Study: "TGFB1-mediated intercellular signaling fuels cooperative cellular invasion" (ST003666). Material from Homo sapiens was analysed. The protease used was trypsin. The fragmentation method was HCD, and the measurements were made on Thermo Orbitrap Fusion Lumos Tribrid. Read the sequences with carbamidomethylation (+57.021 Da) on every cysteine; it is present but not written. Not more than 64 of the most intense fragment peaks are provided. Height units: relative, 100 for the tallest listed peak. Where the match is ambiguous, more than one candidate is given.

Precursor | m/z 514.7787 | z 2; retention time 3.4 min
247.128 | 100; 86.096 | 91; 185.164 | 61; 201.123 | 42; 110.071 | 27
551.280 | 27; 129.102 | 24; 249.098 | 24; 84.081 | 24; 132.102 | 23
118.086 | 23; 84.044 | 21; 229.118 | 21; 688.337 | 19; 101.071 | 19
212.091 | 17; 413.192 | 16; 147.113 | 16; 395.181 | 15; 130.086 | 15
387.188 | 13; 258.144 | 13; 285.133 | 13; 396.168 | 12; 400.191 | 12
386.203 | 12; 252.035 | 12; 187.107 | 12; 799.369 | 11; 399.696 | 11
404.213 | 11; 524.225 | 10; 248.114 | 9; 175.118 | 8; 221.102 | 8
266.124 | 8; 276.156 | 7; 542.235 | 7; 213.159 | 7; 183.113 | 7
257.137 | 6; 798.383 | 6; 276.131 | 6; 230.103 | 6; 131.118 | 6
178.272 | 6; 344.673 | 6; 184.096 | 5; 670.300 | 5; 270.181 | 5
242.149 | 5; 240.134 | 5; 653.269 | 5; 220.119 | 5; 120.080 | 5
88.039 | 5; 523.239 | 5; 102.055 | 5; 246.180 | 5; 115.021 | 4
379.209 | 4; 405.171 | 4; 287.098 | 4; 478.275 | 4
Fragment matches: 147.11 (y1) | 276.16 (y2) | 404.21 (y3) | 551.28 (y4) | 688.34 (y5) | 344.67 (y5(2+)) | 213.16 (b2) | 478.28 (b4) | 129.10 (y1-H2O) | 130.09 (y1-NH3) | 258.14 (y2-H2O) | 386.20 (y3-H2O) | 387.19 (y3-NH3) | 798.38 (y6-H2O) | 799.37 (y6-NH3) | 399.70 (y6-H2O(2+)) | 400.19 (y6-NH3(2+)) | 185.16 (a2) | 379.21 (IQH internal) | 413.19 (QHF internal) | 542.24 (HFQE internal) | 84.04 (E-H2O immonium) | 84.08 (K-NH3 immonium) | 86.10 (L/I immonium) | 101.07 (Q immonium) | 102.06 (E immonium) | 110.07 (H immonium) | 120.08 (F immonium)
Best candidate: VIQHFQEK
Estimated confidence: 99%
Mass error: -2.2 ppm
Intensity explained: 52%
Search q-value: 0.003
From protein: Amyloid-beta precursor protein (APP, P05067)
Location: 431-438
Taxon: Homo sapiens
Precursor neutral mass: 1027.543 Da
Termini: one end was not made by the enzyme